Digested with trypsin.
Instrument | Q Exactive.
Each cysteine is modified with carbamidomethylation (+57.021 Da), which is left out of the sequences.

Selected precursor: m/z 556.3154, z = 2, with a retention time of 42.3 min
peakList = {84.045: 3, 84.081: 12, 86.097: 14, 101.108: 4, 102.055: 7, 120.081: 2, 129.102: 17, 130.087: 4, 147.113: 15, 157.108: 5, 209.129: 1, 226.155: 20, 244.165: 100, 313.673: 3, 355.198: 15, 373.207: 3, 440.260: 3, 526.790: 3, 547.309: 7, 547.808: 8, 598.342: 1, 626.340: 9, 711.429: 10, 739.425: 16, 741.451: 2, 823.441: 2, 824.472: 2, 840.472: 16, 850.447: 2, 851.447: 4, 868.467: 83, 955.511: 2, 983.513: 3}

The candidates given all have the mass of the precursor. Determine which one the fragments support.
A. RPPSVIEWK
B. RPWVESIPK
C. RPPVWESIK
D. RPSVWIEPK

The peptide is RPSVWIEPK (D). Ion types: b and y; matched: 2 for A, 4 for B, 2 for C and 8 for D.

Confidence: 99%
Interpreted peaks:
| m/z | ion |
|---|---|
| 147.113 | y1 |
| 244.165 | y2 |
| 373.207 | y3 |
| 440.260 | b4 |
| 626.340 | b5 |
| 313.673 | b5++ |
| 739.425 | b6 |
| 868.467 | b7 |
| 129.102 | y1-H2O |
| 130.087 | y1-NH3 |
| 226.155 | y2-H2O |
| 355.198 | y3-H2O |
| 850.447 | b7-H2O |
| 851.447 | b7-NH3 |
| 598.342 | a5 |
| 711.429 | a6 |
| 840.472 | a7 |
| 547.309 | parent-H2O++ |
| 547.808 | parent-NH3++ |
| 84.045 | immonium E-H2O |
| 84.081 | immonium K-NH3 |
| 86.097 | immonium L/I |
| 101.108 | immonium K |
| 102.055 | immonium E |